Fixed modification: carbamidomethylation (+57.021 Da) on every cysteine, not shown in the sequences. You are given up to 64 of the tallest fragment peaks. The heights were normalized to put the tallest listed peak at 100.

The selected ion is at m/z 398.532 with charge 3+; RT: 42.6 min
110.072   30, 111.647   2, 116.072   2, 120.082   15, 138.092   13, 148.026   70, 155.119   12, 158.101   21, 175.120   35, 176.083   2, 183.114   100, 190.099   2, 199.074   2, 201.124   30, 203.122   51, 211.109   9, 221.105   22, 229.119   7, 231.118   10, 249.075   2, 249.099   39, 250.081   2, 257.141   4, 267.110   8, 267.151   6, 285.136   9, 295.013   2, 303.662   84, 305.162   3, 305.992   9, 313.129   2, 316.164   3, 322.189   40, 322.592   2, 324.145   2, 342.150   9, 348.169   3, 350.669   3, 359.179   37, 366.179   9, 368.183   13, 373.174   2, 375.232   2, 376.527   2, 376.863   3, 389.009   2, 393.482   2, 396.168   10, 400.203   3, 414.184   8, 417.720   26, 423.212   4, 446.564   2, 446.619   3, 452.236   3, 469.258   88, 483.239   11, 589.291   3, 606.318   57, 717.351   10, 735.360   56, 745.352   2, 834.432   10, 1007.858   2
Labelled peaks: 110.07 is Imm-H, 120.08 is Imm-F, 175.12 is y1, 201.12 is a2, 203.12 is internal VM-CO, 211.11 is b2-H2O, 229.12 is b2, 231.12 is internal VM, 249.10 is internal EH-H2O, 257.14 is internal HF-CO, 267.11 is internal EH, 285.14 is internal HF, 303.66 is y4²⁺, 305.16 is y2-NH3, 322.19 is y2, 342.15 is b3-H2O, 348.17 is internal VEH-H2O, 359.18 is y5-H2O²⁺, 366.18 is internal VEH, 368.18 is y5²⁺, 417.72 is y6²⁺, 452.24 is y3-NH3, 469.26 is y3, 483.24 is y7²⁺, 589.29 is y4-NH3, 606.32 is y4, 717.35 is y5-H2O, 735.36 is y5, 834.43 is y6
Match: EVMVEHFFR, 0.99
Modifications: none
Formula: C55H80N14O14S
Explained intensity: 68%
Taxon: Homo sapiens
Measured neutral mass: 1192.574 Da

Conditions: The material is from Homo sapiens. MS2 fragmentation method: HCD.